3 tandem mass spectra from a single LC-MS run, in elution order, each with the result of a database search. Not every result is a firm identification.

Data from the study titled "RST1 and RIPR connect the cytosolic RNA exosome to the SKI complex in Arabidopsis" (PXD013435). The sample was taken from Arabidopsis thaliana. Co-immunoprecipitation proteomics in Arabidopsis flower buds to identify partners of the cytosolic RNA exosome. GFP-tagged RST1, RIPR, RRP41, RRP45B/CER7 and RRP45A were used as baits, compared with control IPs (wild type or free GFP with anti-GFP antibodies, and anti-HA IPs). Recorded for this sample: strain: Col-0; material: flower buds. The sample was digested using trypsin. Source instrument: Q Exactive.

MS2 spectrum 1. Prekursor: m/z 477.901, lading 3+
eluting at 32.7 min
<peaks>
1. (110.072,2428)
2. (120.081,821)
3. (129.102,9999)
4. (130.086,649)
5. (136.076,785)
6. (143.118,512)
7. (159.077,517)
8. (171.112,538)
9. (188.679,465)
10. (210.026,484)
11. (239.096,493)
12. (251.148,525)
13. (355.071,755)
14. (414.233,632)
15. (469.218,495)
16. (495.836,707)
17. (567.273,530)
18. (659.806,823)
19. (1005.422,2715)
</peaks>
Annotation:
- y(9), 1005.422
- y(10)++, 567.273
- y(13)++, 659.806
- b(2), 171.112
- y(1)-H2O, 129.102
- y(1)-NH3, 130.086
- a(2), 143.118
Peptide: LGGAKPNMDENASK [0.90]
Explained intensity: 63% | Precursor neutral mass: 1430.681 Da | Stretches of unproven order: G3-A4, P6-K14

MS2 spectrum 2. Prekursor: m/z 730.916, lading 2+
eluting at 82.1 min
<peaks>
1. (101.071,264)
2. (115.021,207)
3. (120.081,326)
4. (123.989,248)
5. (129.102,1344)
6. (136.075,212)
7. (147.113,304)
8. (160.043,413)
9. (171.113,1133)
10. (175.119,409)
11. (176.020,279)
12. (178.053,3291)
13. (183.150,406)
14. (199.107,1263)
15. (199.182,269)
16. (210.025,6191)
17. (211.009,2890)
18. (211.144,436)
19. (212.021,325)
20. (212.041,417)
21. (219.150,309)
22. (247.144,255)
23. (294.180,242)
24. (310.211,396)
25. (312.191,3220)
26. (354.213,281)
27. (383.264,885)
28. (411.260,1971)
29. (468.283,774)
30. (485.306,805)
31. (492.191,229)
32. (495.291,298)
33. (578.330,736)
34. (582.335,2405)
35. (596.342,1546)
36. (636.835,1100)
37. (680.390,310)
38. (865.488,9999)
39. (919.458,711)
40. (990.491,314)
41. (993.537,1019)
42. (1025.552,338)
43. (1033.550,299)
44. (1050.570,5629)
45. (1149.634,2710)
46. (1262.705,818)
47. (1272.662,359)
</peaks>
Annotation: no assignments
Peptide: unidentified
Precursor neutral mass: 1459.817 Da

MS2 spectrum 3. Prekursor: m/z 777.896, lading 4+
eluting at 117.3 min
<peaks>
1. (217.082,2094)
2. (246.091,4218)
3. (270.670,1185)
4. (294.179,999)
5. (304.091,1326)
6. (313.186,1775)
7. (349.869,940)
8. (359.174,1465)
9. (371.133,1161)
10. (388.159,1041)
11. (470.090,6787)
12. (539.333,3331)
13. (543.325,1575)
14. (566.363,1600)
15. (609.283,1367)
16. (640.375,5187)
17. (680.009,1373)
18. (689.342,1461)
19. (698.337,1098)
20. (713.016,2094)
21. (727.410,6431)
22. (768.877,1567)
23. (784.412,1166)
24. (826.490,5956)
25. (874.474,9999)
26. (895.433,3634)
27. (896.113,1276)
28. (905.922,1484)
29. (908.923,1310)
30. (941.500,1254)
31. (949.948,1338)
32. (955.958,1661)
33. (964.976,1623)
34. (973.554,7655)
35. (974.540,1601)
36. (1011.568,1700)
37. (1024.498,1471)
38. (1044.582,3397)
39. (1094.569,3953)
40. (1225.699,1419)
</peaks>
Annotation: no assignments
Peptide: no peptide assigned
Precursor neutral mass: 3107.555 Da